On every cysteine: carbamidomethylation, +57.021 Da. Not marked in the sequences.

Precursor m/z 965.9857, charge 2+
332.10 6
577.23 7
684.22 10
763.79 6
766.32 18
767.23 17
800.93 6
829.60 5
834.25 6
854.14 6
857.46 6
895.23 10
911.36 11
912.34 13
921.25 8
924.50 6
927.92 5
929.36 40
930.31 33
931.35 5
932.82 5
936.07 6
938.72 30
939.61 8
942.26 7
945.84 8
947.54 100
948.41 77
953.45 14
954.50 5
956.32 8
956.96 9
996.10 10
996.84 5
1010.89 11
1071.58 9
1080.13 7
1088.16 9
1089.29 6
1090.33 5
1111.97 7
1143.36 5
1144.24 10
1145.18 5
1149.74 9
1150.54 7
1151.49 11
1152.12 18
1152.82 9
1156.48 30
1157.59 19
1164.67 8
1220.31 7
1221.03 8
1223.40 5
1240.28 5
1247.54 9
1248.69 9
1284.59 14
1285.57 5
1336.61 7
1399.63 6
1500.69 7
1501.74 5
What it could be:
  AFIVTDKPLFDMGYADK: 90%
Formula: C90H135N19O26S
Precursor mass error: +1.1 ppm
Cleavages seen: 6 of 16
Observed mass: 1929.957 Da
Fragment assignments: 332.10 is b3 | 684.22 is y6 | 929.36 is y8-NH3 | 956.96 is p-H2O^2 | 1156.48 is y10 | 1157.59 is y10 M+1 | 1247.54 is b11 | 1284.59 is y11 | 1285.57 is y11 M+1 | 1399.63 is y12 | 1500.69 is y13 | 1501.74 is y13 M+1

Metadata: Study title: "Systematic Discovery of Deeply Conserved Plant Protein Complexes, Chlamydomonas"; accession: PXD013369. The material is from Chlamydomonas reinhardtii. Sample details: run type: fraction series; strain: UTEX 2337 (cell wall-less); material: whole cells; extract: nuclear extract (CelLytic PN kit); method: size exclusion fractionation (BioSep-SEC-s4000), Orbitrap Fusion; fraction: 14. Proteins were proteolysed with trypsin. Fragment tolerance: 0.5 m/z.